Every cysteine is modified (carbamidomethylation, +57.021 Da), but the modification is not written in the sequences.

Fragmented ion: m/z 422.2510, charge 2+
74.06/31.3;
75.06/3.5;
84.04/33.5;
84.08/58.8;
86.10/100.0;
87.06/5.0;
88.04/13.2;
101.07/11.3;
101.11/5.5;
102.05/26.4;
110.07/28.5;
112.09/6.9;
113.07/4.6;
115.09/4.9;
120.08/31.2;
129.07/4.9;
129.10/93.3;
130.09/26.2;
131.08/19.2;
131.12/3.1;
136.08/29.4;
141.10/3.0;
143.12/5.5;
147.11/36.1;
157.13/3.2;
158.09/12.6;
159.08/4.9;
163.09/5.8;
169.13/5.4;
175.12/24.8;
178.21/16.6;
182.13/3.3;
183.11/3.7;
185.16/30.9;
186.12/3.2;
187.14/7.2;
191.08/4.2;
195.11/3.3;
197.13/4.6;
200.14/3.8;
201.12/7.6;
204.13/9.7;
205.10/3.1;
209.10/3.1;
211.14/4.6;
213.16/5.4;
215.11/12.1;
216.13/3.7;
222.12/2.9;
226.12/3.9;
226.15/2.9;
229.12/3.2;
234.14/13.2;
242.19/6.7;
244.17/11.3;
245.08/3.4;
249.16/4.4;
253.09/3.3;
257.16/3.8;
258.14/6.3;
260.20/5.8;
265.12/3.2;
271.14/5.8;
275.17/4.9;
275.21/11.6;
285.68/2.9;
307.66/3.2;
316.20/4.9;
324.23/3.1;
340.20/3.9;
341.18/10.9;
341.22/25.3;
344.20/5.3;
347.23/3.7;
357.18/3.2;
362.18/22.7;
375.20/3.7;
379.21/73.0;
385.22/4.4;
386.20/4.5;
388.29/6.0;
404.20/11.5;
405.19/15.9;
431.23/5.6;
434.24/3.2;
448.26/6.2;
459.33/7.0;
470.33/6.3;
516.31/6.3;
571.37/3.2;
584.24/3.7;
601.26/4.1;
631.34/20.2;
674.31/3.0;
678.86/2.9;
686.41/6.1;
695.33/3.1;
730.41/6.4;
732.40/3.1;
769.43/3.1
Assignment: LVN[Deamidated]SPGKK
Confidence: 99%
Calculated monoisotopic mass: 842.4862 Da | Precursor error: +1.5 ppm | Share of listed intensity explained: 34% | Stretches of unproven order: S4-G6
Annotation:
147.11,y1
275.21,y2
516.31,y5
631.34,y6
730.41,y7
213.16,b2
129.10,y1-H2O
130.09,y1-NH3
185.16,a2
84.08,imm. K-NH3
86.10,imm. L/I
101.11,imm. K

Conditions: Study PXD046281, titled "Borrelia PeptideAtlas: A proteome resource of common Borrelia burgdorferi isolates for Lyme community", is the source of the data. Organism: Borreliella burgdorferi. Sample conditions: run type: fraction series; strain: B31-5A4; extract: total proteome, high pH reversed-phase fractionation; fraction: fraction 2.